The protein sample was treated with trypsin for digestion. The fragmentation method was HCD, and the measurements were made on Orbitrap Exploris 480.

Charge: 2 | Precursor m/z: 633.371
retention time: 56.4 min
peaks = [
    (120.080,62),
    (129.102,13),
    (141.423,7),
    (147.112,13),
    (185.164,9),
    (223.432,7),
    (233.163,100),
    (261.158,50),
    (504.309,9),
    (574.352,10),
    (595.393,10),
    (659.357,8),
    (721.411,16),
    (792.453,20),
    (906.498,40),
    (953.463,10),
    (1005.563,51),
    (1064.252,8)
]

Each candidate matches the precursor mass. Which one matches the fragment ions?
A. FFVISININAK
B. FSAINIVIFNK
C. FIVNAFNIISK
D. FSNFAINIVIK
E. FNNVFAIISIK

(C)
Compare the matched b and y ions: 1 for A, 3 for B, 7 for C, 1 for D and 1 for E.

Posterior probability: 90%
What each peak is:
233.163,a2
120.080,immonium F
1005.563,y9
261.158,b2
906.498,y8
792.453,y7
721.411,y6
147.112,y1
129.102,y1-18
574.352,y5